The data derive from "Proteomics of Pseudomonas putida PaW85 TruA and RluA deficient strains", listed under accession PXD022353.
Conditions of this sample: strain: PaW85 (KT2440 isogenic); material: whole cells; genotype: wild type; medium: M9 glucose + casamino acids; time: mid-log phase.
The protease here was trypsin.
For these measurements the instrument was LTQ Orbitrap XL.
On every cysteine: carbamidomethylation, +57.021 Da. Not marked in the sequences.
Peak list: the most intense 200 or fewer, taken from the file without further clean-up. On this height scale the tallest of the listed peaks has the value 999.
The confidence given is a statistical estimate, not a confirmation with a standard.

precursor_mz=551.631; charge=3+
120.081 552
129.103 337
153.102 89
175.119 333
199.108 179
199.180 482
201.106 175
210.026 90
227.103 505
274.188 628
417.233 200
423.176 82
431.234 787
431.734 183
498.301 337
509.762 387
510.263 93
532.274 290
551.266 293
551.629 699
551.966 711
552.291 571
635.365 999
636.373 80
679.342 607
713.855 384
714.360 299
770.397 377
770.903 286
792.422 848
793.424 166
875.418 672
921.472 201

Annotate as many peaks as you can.
  175.12 y1
  274.19 y2
  532.27 y4
  679.34 y5
  792.42 y6
  921.47 y7
  509.76 y8++
  713.86 y11++
  770.40 y12++
  498.30 b4
  635.37 b5
  431.23 b7++
  199.18 a2
  551.63 p+++
  199.11 internal PE-CO
  227.10 internal PE
  120.08 imm. F
  431.73 b7++ isotope
  510.26 y8++ isotope
  551.97 p+++ isotope
  636.37 b5 isotope
  714.36 y11++ isotope
  770.90 y12++ isotope
  793.42 y6 isotope

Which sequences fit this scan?
#1 LLDRHPELFEEVR | 0.99